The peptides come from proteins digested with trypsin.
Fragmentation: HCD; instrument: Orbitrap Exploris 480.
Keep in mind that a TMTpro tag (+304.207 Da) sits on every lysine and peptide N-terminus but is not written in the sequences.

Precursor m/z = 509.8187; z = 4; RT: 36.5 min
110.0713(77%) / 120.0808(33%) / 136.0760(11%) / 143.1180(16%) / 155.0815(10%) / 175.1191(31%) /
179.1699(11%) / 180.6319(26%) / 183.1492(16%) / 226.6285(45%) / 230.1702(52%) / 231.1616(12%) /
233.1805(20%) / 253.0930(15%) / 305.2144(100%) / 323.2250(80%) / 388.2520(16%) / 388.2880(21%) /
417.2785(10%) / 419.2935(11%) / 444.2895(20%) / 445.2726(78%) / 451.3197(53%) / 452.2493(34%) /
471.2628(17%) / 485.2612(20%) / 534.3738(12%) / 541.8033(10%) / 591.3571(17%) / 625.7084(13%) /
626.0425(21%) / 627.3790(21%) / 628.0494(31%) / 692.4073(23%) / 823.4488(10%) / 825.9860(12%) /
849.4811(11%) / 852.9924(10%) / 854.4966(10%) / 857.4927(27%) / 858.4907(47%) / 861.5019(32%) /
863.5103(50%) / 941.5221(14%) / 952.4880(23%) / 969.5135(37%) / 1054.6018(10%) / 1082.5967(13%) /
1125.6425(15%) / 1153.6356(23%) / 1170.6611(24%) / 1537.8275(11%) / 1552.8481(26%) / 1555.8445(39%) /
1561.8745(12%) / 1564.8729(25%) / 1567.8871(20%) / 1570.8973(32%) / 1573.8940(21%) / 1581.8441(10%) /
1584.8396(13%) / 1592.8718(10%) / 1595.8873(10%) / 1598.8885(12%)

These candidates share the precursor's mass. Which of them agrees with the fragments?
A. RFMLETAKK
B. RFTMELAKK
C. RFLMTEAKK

B - RFTMELAKK. Ion matches (b and y): 5 for A, 8 for B and 5 for C.

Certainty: 0.99
Marked peaks: immonium F (120.0808) | b1(2+) (231.1616) | intact tag (305.2144) | y1 (451.3197) | b5(2+) (485.2612) | y4(2+) (534.3738) | b6(2+) (541.8033) | b2-NH3 (591.3571) | b3-NH3 (692.4073) | b4-NH3 (823.4488) | a5 (941.5221) | b5-NH3 (952.4880) | b5 (969.5135) | a6 (1054.6018) | b6 (1082.5967) | a7 (1125.6425) | b7 (1153.6356)